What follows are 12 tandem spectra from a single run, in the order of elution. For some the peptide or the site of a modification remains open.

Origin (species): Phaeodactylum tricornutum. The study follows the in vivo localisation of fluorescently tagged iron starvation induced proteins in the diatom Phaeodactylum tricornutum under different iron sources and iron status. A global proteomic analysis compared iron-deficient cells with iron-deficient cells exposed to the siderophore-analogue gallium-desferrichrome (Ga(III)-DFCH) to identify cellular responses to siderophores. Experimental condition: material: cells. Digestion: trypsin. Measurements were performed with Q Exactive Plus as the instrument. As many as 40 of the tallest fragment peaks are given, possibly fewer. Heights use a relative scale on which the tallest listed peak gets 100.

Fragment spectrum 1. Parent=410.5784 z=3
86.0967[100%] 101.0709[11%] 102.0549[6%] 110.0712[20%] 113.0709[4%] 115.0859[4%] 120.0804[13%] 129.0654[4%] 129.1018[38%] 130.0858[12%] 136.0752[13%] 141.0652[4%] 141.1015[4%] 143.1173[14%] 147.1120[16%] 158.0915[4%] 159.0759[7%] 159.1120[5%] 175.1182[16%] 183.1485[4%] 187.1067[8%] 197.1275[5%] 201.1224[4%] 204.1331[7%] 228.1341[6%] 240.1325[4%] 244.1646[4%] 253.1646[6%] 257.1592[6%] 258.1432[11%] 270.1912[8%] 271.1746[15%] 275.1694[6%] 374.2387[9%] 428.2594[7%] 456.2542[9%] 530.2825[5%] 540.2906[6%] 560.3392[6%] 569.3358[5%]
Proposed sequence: IRE(cam)LTSVVQK - 70%; alternatively another sequence or form - 30%
Peaks accounted for: y1 +K 147.11, y2 +Q 275.17, y3 +V 374.24, y5 +SV 560.34, b2 +IR 270.19, b3 +E(cam) 456.25, b4 +L 569.34, y1-H2O 129.10, y1-NH3 130.09, y2-H2O 257.16, y2-NH3 258.14, b2-NH3 253.16, a3 428.26, internal SV-CO 159.11, internal SV 187.11, internal VQ 228.13, Imm-L/I 86.10, Imm-Q 101.07

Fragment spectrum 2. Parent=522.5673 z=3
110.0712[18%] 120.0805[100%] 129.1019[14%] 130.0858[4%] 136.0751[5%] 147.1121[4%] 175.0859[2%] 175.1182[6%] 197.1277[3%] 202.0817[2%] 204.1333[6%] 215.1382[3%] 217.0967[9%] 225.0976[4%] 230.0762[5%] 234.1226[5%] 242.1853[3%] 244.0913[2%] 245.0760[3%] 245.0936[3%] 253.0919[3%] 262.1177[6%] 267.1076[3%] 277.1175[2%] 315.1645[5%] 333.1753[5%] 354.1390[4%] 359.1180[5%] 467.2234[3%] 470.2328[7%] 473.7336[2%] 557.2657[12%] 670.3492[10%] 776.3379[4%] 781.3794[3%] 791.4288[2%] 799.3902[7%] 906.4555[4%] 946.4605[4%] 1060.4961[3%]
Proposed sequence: FNDENFELSHEGK - 75%; alternatively another sequence or form - 25%
Peaks accounted for: y1 +K 147.11, y2 +G 204.13, y3 +E 333.18, y4 +H 470.23, y5 +S 557.27, y6 +L 670.35, y7 +E 799.39, y8 +F 946.46, y8++ 473.73, y9 +N 1060.50, b2 +FN 262.12, y1-H2O 129.10, y1-NH3 130.09, y3-H2O 315.16, y7-H2O 781.38, b2-NH3 245.09, a2 234.12, internal ND-CO 202.08, internal SH 225.10, internal ND 230.08, internal EN 244.09, internal DE 245.08, internal HE 267.11, internal FE 277.12, internal SHE 354.14, internal NDE 359.12, internal ELSH 467.22, Imm-H 110.07, Imm-F 120.08

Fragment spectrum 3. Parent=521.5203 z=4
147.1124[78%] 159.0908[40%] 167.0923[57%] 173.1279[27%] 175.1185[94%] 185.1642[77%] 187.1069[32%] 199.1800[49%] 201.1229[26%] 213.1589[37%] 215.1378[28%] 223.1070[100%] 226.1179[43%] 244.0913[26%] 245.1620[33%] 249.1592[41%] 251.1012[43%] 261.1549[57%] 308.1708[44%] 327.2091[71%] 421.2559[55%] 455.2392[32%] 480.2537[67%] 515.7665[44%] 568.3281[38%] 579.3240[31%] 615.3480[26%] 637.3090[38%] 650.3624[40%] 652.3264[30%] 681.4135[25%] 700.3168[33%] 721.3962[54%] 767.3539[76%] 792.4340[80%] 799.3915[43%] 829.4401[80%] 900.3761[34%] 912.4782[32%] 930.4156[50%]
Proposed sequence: (cam)-LLHFLEGGEAGARGDEINK - 30%; alternatively LLH(cam)FLEGGEAGARGDEINK - 5%; alternatively another sequence or form - 65%
The site of the modification is ambiguous.
Peaks accounted for under the best match: y1 +K 147.11, y2 +N 261.15, y9++ 480.25, y10++ +A 515.77, y13++ +GGE 637.31, b3 +(cam)-LLH 421.26, b4 +F 568.33, b5 +L 681.41, b6-H2O 792.43, internal EGG 244.09

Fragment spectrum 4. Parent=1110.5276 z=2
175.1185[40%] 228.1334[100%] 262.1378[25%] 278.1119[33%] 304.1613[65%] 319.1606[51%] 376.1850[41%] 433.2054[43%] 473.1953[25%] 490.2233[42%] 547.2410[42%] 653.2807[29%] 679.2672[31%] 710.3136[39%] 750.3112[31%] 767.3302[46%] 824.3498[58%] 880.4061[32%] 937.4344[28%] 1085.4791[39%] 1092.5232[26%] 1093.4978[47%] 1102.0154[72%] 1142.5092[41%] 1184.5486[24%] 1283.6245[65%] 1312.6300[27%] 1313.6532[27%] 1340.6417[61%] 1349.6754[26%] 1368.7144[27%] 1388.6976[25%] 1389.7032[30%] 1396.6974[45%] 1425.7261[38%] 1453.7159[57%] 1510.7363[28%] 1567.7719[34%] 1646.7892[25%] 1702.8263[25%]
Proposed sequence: LNLEDND(cam)RDVVINYNNDK - 20%; alternatively LNLED(cam)NDRDVVINYNNDK - 20%; alternatively LNLE(cam)DNDRDVVINYNNDK - 20%; alternatively another sequence or form - 40%
The site of the modification is ambiguous.
Peaks accounted for under the best match: y2 +DK 262.14, y3 +N 376.19, y4 +N 490.22, y5 +Y 653.28, y6 +N 767.33, y7 +I 880.41, y11 1349.68, b2 +LN 228.13, b9 1142.51, b11 +VV 1340.64, b12 +I 1453.72, b13 +N 1567.77, y4-NH3 473.20, y6-NH3 750.31, a12 1425.73, parent-NH3++ 1102.02, internal NY 278.11

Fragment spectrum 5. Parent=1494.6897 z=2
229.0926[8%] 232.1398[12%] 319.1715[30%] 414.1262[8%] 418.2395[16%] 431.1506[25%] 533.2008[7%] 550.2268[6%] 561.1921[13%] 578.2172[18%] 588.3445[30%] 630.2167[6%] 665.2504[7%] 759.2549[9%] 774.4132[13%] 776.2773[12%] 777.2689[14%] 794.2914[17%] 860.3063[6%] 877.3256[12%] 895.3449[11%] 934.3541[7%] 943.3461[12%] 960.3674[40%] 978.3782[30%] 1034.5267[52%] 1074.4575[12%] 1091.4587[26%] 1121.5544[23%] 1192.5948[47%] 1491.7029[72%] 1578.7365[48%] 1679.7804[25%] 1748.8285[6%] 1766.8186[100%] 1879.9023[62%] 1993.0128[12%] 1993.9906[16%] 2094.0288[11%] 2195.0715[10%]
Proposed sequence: (cam)-GNSDFSETTIISTSPSDASPYGEGIVSGR - 65%; alternatively GNSD(cam)FSETTIISTSPSDASPYGEGIVSGR - 5%; alternatively another sequence or form - 30%
The site of the modification is ambiguous.
Peaks accounted for under the best match: y2 +GR 232.14, y3 +S 319.17, y4 +V 418.24, y6 +GI 588.34, y8 +GE 774.41, y10 +PY 1034.53, y11 +S 1121.55, y12 +A 1192.59, y15 +PSD 1491.70, y16 +S 1578.74, y17 +T 1679.78, y18 +S 1766.82, y19 +I 1879.90, y21 +TI 2094.03, y22 +T 2195.07, b2 +(cam)-GN 229.09, b4 +SD 431.15, b5 +F 578.22, b6 +S 665.25, b7 +E 794.29, b8 +T 895.34, b4-NH3 414.13, b5-NH3 561.19, b7-H2O 776.28, b7-NH3 777.27, b8-H2O 877.33, b9-H2O 978.38, b10-H2O 1091.46, a5 550.23

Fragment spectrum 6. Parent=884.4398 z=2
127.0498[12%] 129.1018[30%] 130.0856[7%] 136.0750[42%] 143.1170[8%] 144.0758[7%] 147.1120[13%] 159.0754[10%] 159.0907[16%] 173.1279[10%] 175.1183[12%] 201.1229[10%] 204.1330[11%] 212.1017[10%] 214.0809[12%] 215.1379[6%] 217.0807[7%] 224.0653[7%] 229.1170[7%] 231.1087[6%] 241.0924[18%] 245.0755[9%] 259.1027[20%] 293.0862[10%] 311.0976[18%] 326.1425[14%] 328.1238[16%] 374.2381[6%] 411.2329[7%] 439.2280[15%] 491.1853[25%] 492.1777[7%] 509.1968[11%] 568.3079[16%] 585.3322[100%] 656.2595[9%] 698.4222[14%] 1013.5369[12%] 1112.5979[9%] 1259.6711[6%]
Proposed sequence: (cam)-NSSYFVEWIPNNLK - 70%; alternatively another sequence or form - 30%
Peaks accounted for: y1 +K 147.11, y3 +NL 374.24, y5 +PN 585.33, y6 +I 698.42, y8 +EW 1013.54, y9 +V 1112.60, y10 +F 1259.67, b2 +(cam)-NS 259.10, b4 +SY 509.20, b5 +F 656.26, y1-H2O 129.10, y1-NH3 130.09, y5-NH3 568.31, b2-H2O 241.09, b3-H2O 328.12, b4-H2O 491.19, a1 144.08, a2 231.11, internal VE-CO 201.12, internal PN 212.10, internal VE 229.12, internal PNN 326.14, internal IPNN 439.23, Imm-Y 136.08, Imm-W 159.09

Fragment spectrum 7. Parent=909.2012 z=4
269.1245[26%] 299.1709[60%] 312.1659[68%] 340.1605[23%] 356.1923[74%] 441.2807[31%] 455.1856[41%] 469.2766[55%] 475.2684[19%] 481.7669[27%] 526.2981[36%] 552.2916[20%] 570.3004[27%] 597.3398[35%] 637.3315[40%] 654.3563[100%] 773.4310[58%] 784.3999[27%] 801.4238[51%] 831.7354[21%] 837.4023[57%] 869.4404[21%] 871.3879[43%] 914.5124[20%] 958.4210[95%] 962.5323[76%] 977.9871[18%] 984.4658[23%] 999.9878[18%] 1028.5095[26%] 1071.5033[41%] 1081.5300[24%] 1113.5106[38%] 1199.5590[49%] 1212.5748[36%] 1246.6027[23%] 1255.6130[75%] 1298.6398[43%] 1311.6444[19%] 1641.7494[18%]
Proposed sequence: AKDFYPDPVEALHVDTSLYFAQ(deam)YPQLYSGVAK - 25%; alternatively AKDFYPDPVEALHVDTSLYFAQYPQLYSGVAK with an M+1 precursor - 10%; alternatively another sequence or form - 65%
The extra dalton could be deamidation or an isotope peak.
Peaks accounted for under the best match: y9 962.53, y9++ 481.77, b18++ 999.99, b19++ +Y 1081.53, b22-NH3++ 1246.60

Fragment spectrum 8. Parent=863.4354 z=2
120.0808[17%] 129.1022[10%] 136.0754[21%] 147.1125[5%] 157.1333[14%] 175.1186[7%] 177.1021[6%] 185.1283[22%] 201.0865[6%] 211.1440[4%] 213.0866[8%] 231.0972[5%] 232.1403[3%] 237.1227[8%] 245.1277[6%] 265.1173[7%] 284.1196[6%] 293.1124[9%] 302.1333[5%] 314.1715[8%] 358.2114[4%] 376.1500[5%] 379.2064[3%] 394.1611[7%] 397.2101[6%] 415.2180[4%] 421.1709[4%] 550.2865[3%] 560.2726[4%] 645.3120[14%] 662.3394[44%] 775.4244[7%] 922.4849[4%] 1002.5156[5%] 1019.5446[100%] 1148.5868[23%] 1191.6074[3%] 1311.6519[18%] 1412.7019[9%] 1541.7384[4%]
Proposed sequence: no confident match

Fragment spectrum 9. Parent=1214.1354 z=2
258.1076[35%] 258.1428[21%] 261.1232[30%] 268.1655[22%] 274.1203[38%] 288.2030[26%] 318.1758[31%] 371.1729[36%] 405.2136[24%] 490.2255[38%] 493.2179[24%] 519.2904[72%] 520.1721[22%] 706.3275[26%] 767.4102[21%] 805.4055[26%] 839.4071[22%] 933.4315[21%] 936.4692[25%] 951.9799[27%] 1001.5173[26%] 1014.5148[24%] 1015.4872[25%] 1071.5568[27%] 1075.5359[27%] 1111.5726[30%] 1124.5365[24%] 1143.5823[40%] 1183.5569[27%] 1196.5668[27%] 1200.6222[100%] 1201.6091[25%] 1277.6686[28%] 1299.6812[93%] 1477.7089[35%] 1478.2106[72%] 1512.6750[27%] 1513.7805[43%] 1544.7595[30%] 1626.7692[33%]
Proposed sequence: IILDDNTETIVEVQQLLGD(cam)NK - 20%; alternatively IILDDNTETIVEVQQLLGDNK(cam) - 5%; alternatively another sequence or form - 75%
The site of the modification is ambiguous.
Peaks accounted for under the best match: y4 490.23, y10 1200.62, y11 +V 1299.68, b9 1015.49, b10-NH3 1111.57

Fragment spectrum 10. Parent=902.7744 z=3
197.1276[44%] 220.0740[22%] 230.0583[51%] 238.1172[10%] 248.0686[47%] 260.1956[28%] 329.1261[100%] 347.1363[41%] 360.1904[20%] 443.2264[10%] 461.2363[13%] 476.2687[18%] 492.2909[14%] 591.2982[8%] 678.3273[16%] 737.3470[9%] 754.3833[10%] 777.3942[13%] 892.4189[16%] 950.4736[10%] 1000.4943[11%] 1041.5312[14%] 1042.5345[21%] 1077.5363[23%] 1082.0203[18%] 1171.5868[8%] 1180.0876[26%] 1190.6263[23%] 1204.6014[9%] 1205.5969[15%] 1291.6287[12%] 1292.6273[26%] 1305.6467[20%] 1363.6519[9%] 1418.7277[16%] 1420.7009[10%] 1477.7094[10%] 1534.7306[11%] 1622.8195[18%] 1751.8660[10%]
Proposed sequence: C(cam)SVPVYTFEGFLDLGKDVSDTDLK with an M+1 precursor - 99%
Peaks accounted for: y2 +LK 260.20, y4 +TD 476.27, y5 +D 591.30, y6 +S 678.33, y7 +V 777.39, y8 +D 892.42, y10 +GK 1077.54, y11 +L 1190.63, y12 +D 1305.65, y13 +L 1418.73, y15 +GF 1622.82, y16 +E 1751.87, y18++ +TF 1000.49, y19++ +Y 1082.02, y21++ +PV 1180.09, b2 +C(cam)S 248.07, b3 +V 347.14, b2-H2O 230.06, b3-H2O 329.13, a2 220.07, internal VP 197.13, internal PVY 360.19, internal PVYT 461.24, internal PVYTFE 737.35

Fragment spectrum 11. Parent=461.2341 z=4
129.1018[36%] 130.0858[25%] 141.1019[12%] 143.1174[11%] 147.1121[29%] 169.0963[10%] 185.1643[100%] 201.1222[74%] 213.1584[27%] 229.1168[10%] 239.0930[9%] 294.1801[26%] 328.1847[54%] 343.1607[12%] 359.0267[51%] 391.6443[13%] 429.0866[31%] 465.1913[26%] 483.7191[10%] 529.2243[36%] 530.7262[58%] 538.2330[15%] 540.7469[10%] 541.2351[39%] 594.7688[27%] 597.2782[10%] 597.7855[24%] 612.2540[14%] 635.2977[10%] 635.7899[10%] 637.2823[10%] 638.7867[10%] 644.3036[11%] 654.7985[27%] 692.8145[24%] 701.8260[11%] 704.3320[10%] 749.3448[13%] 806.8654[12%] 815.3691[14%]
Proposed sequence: LVDLNVIEQC(cam)VNLFK with a calcium ion in place of two protons (+37.947 Da) (unlocalised) - 90%
Peaks accounted for: y1 +K 147.11, y2 +F 294.18, y8++ 538.23, y9++ +I 594.77, y10++ +V 644.30, b2 +LV 213.16, b3 +D 328.18, y1-H2O 129.10, y1-NH3 130.09, y8-H2O++ 529.22, y10-H2O++ 635.30, y10-NH3++ 635.79, y11-NH3++ 692.81, y13-NH3++ 806.87, a2 185.16, internal DL-CO 201.12, internal DL 229.12, internal DLN 343.16

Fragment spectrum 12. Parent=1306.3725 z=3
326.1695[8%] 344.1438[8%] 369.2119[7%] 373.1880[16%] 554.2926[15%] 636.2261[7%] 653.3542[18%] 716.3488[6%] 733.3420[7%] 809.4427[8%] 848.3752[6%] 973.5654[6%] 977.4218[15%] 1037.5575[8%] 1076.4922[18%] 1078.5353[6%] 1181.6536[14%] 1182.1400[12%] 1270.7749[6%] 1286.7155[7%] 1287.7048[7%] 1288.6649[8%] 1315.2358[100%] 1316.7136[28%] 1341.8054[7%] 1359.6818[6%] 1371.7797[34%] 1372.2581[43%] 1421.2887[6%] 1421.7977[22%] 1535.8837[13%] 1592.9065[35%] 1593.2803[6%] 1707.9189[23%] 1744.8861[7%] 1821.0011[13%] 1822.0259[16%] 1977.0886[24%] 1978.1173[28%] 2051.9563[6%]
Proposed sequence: VIC(cam)STTADEVVLPGLTGQVGVLDGH(cam)AALITALETGLLR - 20%; alternatively VIC(cam)STTADEVVLPGLTGQVGVLD(cam)GHAALITALETGLLR - 15%; alternatively another sequence or form - 65%
The site of the modification is ambiguous.
Peaks accounted for under the best match: y9 973.57, y12 +ALI 1270.77, y13 +A 1341.81, y14 +H(cam) 1535.88, y15 +G 1592.91, y16 +D 1707.92, y17 +L 1821.00, y19 +GV 1977.09, y23++ 1181.65, y26++ +PGL 1315.24, y27++ +L 1371.78, y28++ +V 1421.29, b3 +VIC(cam) 373.19, b7 733.34, b8 +D 848.38, b9 +E 977.42, b10 +V 1076.49, b12 +VL 1288.66, b27++ 1359.68, internal DEV 344.14, internal PGLT 369.21, internal PGLTGQ 554.29